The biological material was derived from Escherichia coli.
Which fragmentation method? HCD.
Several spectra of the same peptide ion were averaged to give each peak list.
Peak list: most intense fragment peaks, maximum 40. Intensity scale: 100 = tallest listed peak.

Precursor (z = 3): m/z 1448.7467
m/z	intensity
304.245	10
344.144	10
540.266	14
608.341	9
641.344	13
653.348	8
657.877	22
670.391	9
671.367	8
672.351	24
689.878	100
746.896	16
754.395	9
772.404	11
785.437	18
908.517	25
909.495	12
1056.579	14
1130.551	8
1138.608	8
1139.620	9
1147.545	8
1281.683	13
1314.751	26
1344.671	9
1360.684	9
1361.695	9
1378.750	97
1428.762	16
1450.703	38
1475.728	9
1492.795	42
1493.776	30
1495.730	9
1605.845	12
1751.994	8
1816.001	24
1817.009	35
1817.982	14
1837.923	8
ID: LTVEDLTGGNFTITNGGVFGSLM[Oxidation]STPIINPPQSAILGM[Oxidation]HAIK - high, 90%
Molecular formula: C192H311N49O61S2
Explained intensity: 82%
Bond coverage: 12 of 41
Protein's organism: Escherichia coli
Order taken from the database: L1-L6, G8-F11, T12-I13, T14-T25, P26-I27, P31-Q32, S33-I35, G37-K42
Ion assignments:
- y6, 672.351
- y7, 785.437
- y10, 1056.579
- y12, 1281.683
- y12²⁺, 641.344
- y13, 1378.750
- y13²⁺, 689.878
- y14, 1492.795
- y14²⁺, 746.896
- y15, 1605.845
- y17, 1816.001
- y17²⁺, 908.517
- b6, 671.367
- b7, 772.404
- b11, 1147.545
- b13, 1361.695
- y6-CH4SO, 608.341
- y13-CH4SO, 1314.751
- y13-CH4SO²⁺, 657.877
- y14-NH3, 1475.728
- y17-CH4SO, 1751.994
- b5-H2O, 540.266
- b6-H2O, 653.348
- b7-H2O, 754.395
- b11-NH3, 1130.551
- b13-NH3, 1344.671
- int VED, 344.144
- y14 iso1, 1493.776
- y17 iso1, 1817.009